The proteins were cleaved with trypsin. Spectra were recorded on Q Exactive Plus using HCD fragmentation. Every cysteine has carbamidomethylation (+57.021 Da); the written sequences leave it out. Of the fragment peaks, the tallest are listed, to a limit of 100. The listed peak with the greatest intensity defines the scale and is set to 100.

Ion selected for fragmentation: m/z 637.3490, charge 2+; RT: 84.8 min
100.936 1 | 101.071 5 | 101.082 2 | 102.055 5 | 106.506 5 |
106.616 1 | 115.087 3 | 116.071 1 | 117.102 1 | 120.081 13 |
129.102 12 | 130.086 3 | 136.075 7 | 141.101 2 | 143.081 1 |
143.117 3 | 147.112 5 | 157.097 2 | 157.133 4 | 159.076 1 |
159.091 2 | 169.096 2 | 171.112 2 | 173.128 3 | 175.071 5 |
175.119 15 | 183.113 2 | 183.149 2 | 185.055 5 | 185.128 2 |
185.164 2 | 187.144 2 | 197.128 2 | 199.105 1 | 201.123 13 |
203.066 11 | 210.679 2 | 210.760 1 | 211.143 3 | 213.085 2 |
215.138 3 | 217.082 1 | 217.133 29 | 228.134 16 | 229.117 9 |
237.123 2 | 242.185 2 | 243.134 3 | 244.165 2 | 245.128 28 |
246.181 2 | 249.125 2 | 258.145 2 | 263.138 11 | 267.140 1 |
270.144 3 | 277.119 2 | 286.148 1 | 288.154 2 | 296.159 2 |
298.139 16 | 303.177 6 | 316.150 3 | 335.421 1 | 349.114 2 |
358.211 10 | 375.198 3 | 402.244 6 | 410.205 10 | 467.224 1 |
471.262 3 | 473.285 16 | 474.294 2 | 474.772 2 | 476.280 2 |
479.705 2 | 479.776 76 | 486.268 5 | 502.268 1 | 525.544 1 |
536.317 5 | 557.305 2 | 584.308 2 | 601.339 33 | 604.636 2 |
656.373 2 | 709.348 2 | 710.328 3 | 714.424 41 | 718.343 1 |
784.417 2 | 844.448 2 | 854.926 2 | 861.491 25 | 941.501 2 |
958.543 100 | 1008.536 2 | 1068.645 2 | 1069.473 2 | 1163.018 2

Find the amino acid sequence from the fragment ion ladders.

Precursor m/z 637.3490, charge 2+, neutral mass 1272.683 Da.

y ladder (C-terminus first), start = water + proton (19.018):
y1 175.119: +156.101 = R
y2 303.177: +128.058 = Q
y3 402.244: +99.067 = V
y4 473.285: +71.041 = A
y5 601.339: +128.054 = Q
y6 714.424: +113.085 = L/I
y7 861.491: +147.067 = F
y8 958.543: +97.052 = P
Step from the final y ion to the whole peptide (MH+): 315.15 = residues not identified by this step

Stepping through the b ions from the N-terminus, beginning from a proton (1.007):
b2 203.066: +202.059 = a gap that may be A + M, or D + S (this step gives no order)
b3 316.150: +113.084 = L/I

Sequence with mass gaps: [202.059]LPFLQAVQR. Each L may be isoleucine.

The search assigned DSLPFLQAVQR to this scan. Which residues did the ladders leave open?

Gap 202.059 -> DS (202.059)
The whole peptide comes to 1272.683 Da, against 1272.683 measured.

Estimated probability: 99%
Annotated peaks: immonium Q = 101.071 | immonium F = 120.081 | AV-CO internal = 143.117 | AV internal = 171.112 | SL-CO internal = 173.128 | a2 = 175.071 | y1 = 175.119 | SL-H2O internal = 183.113 | LP-CO internal = 183.149 | b2-H2O = 185.055 | SL internal = 201.123 | b2 = 203.066 | LP internal = 211.143 | PF-CO internal = 217.133 | VQ internal = 228.134 | PF internal = 245.128 | y2-NH3 = 286.148 | a3 = 288.154 | b3-H2O = 298.139 | y2 = 303.177 | b3 = 316.150 | LPF internal = 358.211 | y3 = 402.244 | y8-NH3^2 = 471.262 | y4 = 473.285 | y8^2 = 479.776 | PFLQ internal = 486.268 | y9^2 = 536.317 | PFLQA internal = 557.305 | y5-NH3 = 584.308 | y5 = 601.339 | PFLQAV internal = 656.373 | y6 = 714.424 | y7 = 861.491 | y8 = 958.543